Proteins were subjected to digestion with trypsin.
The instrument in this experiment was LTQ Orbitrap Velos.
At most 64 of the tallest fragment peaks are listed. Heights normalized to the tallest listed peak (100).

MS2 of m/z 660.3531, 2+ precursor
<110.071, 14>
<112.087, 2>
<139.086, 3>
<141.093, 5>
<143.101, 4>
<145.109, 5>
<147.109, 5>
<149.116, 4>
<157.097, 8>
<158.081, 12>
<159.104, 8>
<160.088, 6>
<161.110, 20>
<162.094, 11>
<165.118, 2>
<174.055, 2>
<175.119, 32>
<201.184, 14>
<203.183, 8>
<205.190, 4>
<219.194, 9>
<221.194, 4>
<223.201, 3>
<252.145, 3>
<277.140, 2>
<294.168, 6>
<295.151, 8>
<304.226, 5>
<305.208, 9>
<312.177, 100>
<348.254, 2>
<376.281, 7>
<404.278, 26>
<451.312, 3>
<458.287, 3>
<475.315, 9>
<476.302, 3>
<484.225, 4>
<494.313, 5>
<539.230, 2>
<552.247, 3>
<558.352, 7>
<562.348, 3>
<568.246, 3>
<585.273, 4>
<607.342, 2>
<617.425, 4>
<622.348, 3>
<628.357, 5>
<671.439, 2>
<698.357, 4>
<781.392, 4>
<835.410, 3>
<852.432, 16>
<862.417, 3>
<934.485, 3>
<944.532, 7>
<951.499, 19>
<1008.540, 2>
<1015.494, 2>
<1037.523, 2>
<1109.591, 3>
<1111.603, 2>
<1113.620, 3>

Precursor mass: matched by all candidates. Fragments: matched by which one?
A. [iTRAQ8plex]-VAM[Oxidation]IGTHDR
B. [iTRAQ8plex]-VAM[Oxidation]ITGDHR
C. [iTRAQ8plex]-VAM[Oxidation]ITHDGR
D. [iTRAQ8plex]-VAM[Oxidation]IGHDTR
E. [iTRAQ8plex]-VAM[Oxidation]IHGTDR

B: [iTRAQ8plex]-VAM[Oxidation]ITGDHR.

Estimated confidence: 0.99
What each peak is: 110.071: imm H, 112.087: imm R-NH3, 175.119: y1, 294.168: y2-H2O, 295.151: y2-NH3, 312.177: y2, 376.281: a1, 404.278: b1, 475.315: b2, 484.225: y4, 558.352: b3-CH4SO, 568.246: y5-NH3, 585.273: y5, 622.348: b3, 628.357: parent-CH4SO++, 671.439: b4-CH4SO, 698.357: y6, 781.392: y7-CH4SO, 852.432: y8-CH4SO, 944.532: b7-CH4SO, 1008.540: b7